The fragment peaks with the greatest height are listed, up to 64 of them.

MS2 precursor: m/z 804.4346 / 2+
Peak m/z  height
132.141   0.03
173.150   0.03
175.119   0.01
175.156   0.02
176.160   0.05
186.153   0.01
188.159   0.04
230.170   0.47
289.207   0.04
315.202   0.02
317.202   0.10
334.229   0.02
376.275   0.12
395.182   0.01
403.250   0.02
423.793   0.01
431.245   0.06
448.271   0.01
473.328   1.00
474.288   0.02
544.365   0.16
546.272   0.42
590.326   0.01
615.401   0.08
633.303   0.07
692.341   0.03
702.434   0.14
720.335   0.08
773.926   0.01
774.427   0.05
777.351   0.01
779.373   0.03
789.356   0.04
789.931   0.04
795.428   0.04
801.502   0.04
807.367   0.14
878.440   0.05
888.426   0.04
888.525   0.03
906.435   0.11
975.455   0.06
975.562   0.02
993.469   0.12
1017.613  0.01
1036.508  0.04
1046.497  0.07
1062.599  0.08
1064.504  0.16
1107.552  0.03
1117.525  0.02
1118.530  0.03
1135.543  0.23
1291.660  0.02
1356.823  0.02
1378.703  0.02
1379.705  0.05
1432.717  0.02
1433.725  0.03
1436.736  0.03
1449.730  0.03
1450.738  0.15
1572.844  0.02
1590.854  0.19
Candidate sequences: {"(+229.16)-SNDSSSVSAAPK(+229.16)": "99%"}
Modified residues: a TMT 6/10/11-plex tag on the N-terminus and a TMT 6/10/11-plex tag on K12; Elemental formula: C61[13C]8H116N16[15N]2O25; Precursor mass error: -1.3 ppm; Explained intensity: 80%; Residues whose order the peaks leave open: none
Explained peaks:
473.328  y2
230.170  whole tag
546.272  b3
1135.543  b10
544.365  y3
1064.504  b9
807.367  b6
702.434  y5
376.275  y1
993.469  b8
906.435  b7
317.202  b1
720.335  b5
1062.599  y9
615.401  y4
633.303  b4
1046.497  b9-H2O
431.245  b2
975.455  b8-H2O
878.440  a7
789.356  b6-H2O
801.502  y6
795.428  prec-H2O^2
289.207  a1
888.426  b7-H2O
1036.508  a9
692.341  a5
779.373  a6
1107.552  a10
403.250  a2
975.562  y8
1291.660  y11
1117.525  b10-H2O

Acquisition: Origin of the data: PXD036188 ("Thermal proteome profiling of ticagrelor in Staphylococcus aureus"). The sample analysed here came from Staphylococcus aureus. Sample conditions: tmt mix: ticagrelor doses and temperatures (2D thermal proteome profiling). Digestion: trypsin. Mass spectrometer used: Q Exactive.